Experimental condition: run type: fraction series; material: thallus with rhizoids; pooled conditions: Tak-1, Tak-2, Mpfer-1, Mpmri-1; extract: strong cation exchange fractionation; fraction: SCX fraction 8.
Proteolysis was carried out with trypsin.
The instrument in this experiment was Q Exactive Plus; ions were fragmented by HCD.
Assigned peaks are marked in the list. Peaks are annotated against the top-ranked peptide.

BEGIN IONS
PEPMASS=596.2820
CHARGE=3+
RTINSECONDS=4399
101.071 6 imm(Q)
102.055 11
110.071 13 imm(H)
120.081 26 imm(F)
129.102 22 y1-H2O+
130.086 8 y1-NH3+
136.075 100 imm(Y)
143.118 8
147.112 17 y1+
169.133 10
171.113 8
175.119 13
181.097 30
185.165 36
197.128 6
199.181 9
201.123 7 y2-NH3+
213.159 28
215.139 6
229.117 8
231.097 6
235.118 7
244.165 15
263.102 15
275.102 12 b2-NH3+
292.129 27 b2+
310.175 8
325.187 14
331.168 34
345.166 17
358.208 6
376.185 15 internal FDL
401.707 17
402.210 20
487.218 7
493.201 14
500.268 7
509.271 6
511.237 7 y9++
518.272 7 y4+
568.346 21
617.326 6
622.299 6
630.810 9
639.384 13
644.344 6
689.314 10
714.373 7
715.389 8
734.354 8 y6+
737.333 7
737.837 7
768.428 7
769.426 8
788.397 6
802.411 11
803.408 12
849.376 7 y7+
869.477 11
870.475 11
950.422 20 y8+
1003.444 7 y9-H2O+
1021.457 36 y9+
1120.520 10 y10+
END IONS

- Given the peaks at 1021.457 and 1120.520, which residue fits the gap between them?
  That is a gap of 99.063, so it matches valine (V) (residue mass 99.068).

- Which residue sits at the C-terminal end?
  K, that is, lysine.

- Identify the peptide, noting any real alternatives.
  YQFDLVATDTDHYAK, secure, 99%

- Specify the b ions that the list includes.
  b2.

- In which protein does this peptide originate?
  non-reducing end alpha-L-arabinofuranosidase (AXG93_392s1050, A0A176WQ59), residues 227 to 241.

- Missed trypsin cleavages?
  It has none.

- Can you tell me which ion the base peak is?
  The peak at m/z 136.075 is the ion imm(Y), which here means the immonium ion of tyrosine.